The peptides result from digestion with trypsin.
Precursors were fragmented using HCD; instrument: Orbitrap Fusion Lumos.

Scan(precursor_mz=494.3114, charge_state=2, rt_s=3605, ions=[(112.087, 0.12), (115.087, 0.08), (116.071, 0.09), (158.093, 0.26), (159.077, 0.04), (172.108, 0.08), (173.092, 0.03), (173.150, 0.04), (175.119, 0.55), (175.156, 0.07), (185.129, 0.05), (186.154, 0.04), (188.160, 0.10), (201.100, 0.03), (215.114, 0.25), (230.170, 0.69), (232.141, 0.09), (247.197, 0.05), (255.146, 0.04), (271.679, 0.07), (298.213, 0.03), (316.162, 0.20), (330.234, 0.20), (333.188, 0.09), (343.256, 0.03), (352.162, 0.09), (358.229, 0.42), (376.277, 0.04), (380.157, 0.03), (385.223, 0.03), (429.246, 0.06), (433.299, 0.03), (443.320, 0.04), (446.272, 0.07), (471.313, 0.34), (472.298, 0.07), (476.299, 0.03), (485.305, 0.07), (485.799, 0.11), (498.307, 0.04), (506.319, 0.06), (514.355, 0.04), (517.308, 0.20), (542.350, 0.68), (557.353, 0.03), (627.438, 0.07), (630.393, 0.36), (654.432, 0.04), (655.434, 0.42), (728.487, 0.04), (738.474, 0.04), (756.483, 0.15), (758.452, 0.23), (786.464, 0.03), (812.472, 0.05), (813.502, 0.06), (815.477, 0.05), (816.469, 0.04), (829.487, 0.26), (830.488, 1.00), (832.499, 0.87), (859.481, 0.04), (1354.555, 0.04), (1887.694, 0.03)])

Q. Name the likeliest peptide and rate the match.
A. [TMT6plex]-QLALTGR
Confidence: confident, 99%

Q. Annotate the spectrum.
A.
112.087,imm R-17
158.093,y(1)-17
159.077,int TG
175.119,y(1)
185.129,int LA
215.114,y(2)-17
230.170,tag ion
232.141,y(2)
298.213,int LAL
316.162,y(3)-17
330.234,a(1)
333.188,y(3)
358.229,b(1)
429.246,y(4)-17
443.320,a(2)
446.272,y(4)
471.313,b(2)
485.305,prec-18^2
485.799,prec-17^2
514.355,a(3)
517.308,y(5)
542.350,b(3)
627.438,a(4)
630.393,y(6)
655.434,b(4)
728.487,a(5)
738.474,b(5)-18
756.483,b(5)
813.502,b(6)

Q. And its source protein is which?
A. 6,7-dimethyl-8-ribityllumazine synthase (ribH, Q31KZ5), residues 70 to 76.

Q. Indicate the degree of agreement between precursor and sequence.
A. With a calculated m/z of 494.3111, the error comes to +0.7 ppm.